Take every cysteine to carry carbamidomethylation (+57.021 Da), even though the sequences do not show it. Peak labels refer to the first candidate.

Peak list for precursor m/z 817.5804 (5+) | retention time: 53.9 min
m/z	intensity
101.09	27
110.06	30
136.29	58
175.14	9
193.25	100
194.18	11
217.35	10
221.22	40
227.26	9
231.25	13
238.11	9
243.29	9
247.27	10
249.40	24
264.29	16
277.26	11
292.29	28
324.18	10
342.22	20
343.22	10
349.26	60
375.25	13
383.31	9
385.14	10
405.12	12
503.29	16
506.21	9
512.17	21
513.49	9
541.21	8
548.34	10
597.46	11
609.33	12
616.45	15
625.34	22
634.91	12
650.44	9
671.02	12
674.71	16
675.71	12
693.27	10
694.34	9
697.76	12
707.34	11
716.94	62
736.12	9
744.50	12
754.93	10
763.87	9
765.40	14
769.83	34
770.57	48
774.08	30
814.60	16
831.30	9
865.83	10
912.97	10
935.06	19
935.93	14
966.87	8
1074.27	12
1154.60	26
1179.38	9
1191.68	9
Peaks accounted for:
110.06	immonium H
136.29	immonium Y
175.14	y1
193.25	a2
221.22	b2
349.26	b3
375.25	y3
503.29	y4
512.17	b4
616.45	y5
625.34	b5
634.91	y11^2
716.94	y18^3
744.50	y6
912.97	y16^2
1179.38	b19^2
Suggested sequence: GYQYILECDHHGGDYKHWPEWGSHAQTSQIQSIR - 0.99
Modified residues: only the fixed ones
Formula: C181H255N53O55S
Calculated mass: 4082.8507 Da
Precursor mass error: +3.7 ppm
Observed mass: 4082.866 Da

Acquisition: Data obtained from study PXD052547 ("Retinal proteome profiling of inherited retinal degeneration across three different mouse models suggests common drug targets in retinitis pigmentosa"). The sample was sourced from Mus musculus. The proteins underwent trypsin digestion. Fragmentation by HCD; spectra measured on Orbitrap Fusion Lumos. The fragment scans are low resolution (about ±0.5 m/z).